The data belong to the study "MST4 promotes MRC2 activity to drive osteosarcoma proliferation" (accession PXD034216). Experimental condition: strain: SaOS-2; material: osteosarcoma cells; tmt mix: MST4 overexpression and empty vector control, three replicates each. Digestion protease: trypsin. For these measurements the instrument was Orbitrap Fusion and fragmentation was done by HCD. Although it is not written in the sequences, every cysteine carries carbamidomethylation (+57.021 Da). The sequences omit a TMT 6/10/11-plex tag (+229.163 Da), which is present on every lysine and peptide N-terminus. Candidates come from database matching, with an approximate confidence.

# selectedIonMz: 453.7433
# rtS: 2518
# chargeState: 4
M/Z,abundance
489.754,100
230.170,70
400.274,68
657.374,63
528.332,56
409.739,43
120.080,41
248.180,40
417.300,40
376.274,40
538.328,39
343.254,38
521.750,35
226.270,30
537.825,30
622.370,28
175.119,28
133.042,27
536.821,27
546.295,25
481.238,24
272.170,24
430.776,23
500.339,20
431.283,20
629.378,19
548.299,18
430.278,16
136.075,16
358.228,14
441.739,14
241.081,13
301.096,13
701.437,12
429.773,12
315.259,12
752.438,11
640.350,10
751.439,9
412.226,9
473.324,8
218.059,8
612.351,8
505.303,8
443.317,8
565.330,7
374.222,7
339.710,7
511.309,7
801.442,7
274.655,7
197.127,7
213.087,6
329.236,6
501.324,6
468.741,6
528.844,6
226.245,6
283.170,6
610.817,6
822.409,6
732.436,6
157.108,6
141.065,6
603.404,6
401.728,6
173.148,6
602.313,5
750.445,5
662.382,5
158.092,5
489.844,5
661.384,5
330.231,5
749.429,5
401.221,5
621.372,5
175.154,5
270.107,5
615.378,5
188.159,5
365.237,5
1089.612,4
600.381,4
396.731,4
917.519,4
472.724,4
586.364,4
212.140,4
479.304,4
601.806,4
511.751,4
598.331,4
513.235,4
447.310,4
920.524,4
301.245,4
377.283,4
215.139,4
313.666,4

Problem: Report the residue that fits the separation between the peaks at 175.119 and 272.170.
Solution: The distance between the peaks is 97.051, which fits the residue mass of proline (P), 97.053.

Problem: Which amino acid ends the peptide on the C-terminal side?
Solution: The residue is arginine (R).

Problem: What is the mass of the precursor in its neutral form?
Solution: Neutral mass = 4 × (m/z − 1.00728) = 1810.944 Da.

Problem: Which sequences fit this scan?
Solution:
* LGQELCGM[Oxidation]LHRPR (0.99)

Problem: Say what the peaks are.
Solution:
  133.042 imm(C(cam))
  157.108 y1-H2O
  158.092 y1-NH3
  175.119 y1
  230.170 cleaved tag
  272.170 y2
  274.655 y4-NH3^2
  283.170 y4^2
  315.259 a1
  339.710 y5^2
  343.254 b1
  400.274 b2
  409.739 y7-CH4SO^2
  441.739 y7^2
  489.754 y8-CH4SO^2
  500.339 a3
  511.309 b3-NH3
  513.235 y8-NH3^2
  521.750 y8^2
  528.332 b3
  548.299 y4-NH3
  565.330 y4
  629.378 a4
  640.350 b4-NH3
  657.374 b4
  661.384 y5-NH3